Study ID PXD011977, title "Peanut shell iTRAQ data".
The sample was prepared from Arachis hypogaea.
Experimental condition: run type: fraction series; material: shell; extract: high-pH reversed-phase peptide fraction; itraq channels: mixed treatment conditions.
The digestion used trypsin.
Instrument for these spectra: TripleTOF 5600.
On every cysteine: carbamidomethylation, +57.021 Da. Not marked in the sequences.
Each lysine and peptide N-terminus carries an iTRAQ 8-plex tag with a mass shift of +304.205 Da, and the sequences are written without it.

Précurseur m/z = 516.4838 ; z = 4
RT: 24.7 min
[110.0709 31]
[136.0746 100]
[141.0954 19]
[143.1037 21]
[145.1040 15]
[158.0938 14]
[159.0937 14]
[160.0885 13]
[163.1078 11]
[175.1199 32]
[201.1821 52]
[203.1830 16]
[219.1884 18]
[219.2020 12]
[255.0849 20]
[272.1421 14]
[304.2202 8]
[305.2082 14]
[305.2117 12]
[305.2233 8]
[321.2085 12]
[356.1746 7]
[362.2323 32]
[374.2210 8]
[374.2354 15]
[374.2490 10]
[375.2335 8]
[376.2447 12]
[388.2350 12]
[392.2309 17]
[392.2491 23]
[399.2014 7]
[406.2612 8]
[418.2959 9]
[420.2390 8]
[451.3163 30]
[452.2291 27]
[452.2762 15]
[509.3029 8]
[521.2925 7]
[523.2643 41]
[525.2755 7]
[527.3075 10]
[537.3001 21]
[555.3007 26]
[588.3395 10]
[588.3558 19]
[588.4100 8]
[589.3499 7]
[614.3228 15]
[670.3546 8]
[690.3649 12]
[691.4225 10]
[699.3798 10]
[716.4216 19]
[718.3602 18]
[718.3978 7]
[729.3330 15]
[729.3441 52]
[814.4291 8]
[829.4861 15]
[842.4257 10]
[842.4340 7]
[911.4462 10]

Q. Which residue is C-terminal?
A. Arginine, symbol R.

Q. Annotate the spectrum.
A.
175.12: y1 +R
452.23: y3 +YN
523.26: y4 +A
362.23: b1 +G
614.32: b3 +HD
729.34: b4 +D
842.43: b5 +L
158.09: y1-NH3
356.17: b4-H2O 2+
110.07: immonium H
136.07: immonium Y
305.21: cleaved tag

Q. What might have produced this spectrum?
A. GHDDLCEDFFAYNR (0.99)

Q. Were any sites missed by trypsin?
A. No site was missed.